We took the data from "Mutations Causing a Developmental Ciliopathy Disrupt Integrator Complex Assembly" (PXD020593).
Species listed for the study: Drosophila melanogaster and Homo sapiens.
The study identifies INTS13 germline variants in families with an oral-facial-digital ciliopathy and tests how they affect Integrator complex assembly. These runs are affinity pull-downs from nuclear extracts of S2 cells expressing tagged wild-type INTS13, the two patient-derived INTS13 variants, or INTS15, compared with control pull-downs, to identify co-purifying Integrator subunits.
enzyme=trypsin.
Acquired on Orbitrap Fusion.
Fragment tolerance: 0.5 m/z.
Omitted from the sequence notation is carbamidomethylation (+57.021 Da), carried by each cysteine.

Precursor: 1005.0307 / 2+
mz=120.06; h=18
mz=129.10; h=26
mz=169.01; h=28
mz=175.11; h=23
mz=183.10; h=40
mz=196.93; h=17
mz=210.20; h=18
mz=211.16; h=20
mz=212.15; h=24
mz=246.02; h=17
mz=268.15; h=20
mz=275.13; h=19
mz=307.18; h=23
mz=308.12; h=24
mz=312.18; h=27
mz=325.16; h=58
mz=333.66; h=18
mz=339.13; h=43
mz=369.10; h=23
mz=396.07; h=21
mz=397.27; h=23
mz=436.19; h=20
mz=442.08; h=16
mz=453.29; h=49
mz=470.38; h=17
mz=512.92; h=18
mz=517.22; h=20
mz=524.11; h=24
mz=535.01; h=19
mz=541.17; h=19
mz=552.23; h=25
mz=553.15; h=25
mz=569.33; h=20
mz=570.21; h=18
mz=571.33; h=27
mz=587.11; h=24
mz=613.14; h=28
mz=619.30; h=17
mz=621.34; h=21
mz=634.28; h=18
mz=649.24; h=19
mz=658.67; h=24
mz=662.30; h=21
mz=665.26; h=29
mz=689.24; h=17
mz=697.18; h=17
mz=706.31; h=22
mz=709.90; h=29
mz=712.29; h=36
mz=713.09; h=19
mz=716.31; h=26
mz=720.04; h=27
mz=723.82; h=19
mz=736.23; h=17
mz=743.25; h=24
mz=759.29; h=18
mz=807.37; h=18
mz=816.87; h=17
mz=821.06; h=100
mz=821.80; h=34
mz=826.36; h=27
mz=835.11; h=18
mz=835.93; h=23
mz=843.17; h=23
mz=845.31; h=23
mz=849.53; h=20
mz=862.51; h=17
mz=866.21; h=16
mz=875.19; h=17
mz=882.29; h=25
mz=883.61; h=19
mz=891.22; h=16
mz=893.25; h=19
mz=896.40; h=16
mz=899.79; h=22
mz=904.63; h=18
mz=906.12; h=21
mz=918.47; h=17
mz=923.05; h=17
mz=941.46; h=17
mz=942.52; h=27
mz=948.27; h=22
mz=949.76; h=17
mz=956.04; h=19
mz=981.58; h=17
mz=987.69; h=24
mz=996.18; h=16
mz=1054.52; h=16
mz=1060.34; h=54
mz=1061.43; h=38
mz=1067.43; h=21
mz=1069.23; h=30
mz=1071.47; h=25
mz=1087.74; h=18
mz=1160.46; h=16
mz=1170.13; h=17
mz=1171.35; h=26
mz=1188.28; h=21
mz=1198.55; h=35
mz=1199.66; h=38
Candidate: NPIQVCVGSLDLAATHSVK
Conf.: 0.99
Other possibilities: -
Calculated mass: 2008.0412 Da; Share of listed intensity explained: 19%; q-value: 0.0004; Source protein: RNA helicase (Dmel\CG7878, Q7K4L8); Measured neutral mass: 2008.047 Da
Fragment matches:
246.02: y2
826.36: y8
941.46: y9
1054.52: y10
1198.55: y12
212.15: b2
325.16: b3
453.29: b4
552.23: b5
712.29: b6
129.10: y1-H2O
307.18: b3-H2O
308.12: b3-NH3
436.19: b4-NH3
571.33: y5 or y11(2+)
996.18: prec-H2O(2+)
713.09: b6 isotope